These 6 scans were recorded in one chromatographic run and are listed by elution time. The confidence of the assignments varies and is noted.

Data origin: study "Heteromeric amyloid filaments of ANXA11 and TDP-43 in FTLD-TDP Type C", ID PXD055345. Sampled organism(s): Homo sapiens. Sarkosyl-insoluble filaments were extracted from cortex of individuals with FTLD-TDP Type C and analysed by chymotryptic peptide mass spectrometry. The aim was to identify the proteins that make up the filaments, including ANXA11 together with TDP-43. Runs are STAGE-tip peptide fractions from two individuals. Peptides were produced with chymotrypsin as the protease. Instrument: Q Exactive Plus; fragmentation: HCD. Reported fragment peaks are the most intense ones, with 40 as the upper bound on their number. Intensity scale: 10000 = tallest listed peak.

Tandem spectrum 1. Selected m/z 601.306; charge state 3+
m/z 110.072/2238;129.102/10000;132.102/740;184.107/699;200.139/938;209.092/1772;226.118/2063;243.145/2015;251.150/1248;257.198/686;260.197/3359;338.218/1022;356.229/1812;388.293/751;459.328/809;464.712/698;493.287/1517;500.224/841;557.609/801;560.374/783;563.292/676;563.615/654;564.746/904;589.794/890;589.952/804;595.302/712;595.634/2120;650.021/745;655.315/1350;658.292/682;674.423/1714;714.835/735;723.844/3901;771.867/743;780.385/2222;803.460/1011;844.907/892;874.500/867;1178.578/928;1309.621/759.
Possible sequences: {"NKIHMGSC(cam)AENTAKKL": "almost certain, 99%"}
Chemical formula: C74H128N24O24S2; Cleavages seen: 13 of 15; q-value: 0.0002; Order not fixed by the main ion series: G6-C8
Peak annotations: Imm-H 110.072; y1 132.102; int AK 200.139; b2-NH3 226.118; b2 243.145; int IH 251.150; int KK 257.198; y2 260.197; b3-H2O 338.218; b3 356.229; y3 388.293; y4 459.328; b8++ 464.712; b4 493.287; b9++ 500.224; y5 560.374; y15+++ 563.292; b10++ 564.746; y11++ 589.794; precursor-H2O+++ 595.302; precursor-NH3+++ 595.634; y12++ 655.315; y6 674.423; y13-H2O++ 714.835; y13++ 723.844; b14++ 771.867; y14++ 780.385; y7 803.460; y8 874.500; y11 1178.578; y12 1309.621

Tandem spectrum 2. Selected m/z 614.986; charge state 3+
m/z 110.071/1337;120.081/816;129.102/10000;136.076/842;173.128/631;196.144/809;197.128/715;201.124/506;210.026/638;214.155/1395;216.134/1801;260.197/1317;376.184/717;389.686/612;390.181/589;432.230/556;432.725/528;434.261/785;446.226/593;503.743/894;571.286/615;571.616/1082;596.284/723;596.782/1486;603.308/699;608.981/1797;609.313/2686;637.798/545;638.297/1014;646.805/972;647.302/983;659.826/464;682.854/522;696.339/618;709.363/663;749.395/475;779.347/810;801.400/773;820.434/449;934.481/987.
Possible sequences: {"QIKEC(cam)HLNADTVSSKL": "highly likely, 90%"}
Chemical formula: C77H131N23O27S; Cleavages seen: 6 of 15; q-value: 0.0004; Order not fixed by the main ion series: Q1-I2, K3-L7, D10-V12, K15-L16
Peak annotations: Imm-H 110.071; int TV-CO 173.128; int TV 201.124; a2 214.155; int SK 216.134; y2 260.197; b6-H2O++ 389.686; b6-NH3++ 390.181; y4 434.261; b7-H2O++ 446.226; b8-NH3++ 503.743; b10-H2O++ 596.284; b10-NH3++ 596.782; precursor-H2O+++ 608.981; precursor-NH3+++ 609.313; b11-H2O++ 646.805; b11-NH3++ 647.302; b12-H2O++ 696.339; y7 749.395; b6-NH3 779.347; y14++ 801.400; y8 820.434; y9 934.481

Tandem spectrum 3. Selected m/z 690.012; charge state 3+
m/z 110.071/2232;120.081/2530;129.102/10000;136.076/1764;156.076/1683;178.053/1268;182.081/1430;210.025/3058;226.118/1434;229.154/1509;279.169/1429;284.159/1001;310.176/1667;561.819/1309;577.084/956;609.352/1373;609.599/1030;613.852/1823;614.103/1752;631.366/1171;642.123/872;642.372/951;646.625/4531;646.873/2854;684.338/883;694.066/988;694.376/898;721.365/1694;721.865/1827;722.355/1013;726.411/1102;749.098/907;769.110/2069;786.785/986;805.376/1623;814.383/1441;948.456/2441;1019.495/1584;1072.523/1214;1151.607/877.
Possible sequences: {"STLEEKEYPGAHTTTIKY": "about even, 60%"}
Peak annotations: Imm-H 110.071; Imm-Y 136.076; y1 182.081; b3-H2O 284.159; y2 310.176; precursor-NH3+++ 684.338; b13++ 722.355; y6 726.411; b15-H2O++ 814.383

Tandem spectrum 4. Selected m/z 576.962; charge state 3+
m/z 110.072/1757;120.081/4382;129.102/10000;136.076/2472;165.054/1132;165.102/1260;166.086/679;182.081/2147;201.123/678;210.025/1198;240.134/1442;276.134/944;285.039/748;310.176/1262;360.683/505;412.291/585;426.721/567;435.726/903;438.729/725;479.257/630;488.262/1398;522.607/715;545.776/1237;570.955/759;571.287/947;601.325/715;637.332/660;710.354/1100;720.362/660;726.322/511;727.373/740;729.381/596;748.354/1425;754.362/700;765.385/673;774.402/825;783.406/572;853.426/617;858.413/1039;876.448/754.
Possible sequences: {"FQGRC(cam)VKVDLSEKY": "almost certain, 99%"}
Chemical formula: C76H121N21O23S; Cleavages seen: 7 of 13; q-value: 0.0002; Order not fixed by the main ion series: F1-Q2, G3-V6, L10-E12
Peak annotations: Imm-F 120.081; Imm-Y 136.076; y1 182.081; int LS 201.123; b2 276.134; y2 310.176; b7++ 438.729; b8-H2O++ 479.257; b8++ 488.262; b9++ 545.776; precursor-H2O+++ 570.955; precursor-NH3+++ 571.287; b12++ 710.354; a6 720.362; y12++ 727.373; b6 748.354; y6 754.362; b13++ 774.402; y7 853.426; b7 876.448

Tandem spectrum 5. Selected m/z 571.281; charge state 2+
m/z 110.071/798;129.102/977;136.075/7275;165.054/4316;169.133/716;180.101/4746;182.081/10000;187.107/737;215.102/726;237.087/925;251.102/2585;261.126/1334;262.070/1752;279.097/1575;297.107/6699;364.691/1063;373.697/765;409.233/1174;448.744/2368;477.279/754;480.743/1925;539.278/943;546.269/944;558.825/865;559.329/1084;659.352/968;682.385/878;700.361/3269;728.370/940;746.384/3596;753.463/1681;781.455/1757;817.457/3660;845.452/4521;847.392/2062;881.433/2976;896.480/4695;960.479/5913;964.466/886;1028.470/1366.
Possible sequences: {"LM(ox)ERLSVDY": "almost certain, 99%"}
Chemical formula: C49H80N12O17S; Cleavages seen: 7 of 8; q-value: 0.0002; Order not fixed by the main ion series: E3-R4
Peak annotations: Imm-Y 136.075; y1 182.081; int SV 187.107; int VD 215.102; b2 261.126; y2-H2O 279.097; y2 297.107; b6-H2O++ 364.691; b6++ 373.697; b8++ 480.743; precursor-CH4SO++ 539.278; b4 546.269; b5 659.352; b6-CH4SO 682.385; b6-H2O 728.370; b6 746.384; b7-CH4SO 781.455; a7 817.457; b7 845.452; y7 881.433; b8-CH4SO 896.480; b8 960.479; y8-CH4SO 964.466; y8 1028.470

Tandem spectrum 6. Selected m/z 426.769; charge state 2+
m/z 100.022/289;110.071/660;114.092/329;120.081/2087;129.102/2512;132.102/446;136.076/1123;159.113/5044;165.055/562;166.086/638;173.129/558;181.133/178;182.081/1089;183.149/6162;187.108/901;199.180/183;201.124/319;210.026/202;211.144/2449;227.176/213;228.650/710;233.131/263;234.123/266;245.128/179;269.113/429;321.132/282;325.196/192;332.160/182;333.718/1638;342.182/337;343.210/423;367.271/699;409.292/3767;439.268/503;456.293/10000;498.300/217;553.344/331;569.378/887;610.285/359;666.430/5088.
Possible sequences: {"SVPLPARL": "almost certain, 98%"}
Chemical formula: C39H69N11O10; Cleavages seen: 4 of 7; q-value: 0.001; Order not fixed by the main ion series: S1-V2, P5-R7
Peak annotations: y1-H2O 114.092; y1 132.102; a2 159.113; int PL-CO 183.149; b2 187.108; int PL 211.144; y4++ 228.650; int PAR 325.196; y6++ 333.718; y4-NH3 439.268; y4 456.293; y5 569.378; y6 666.430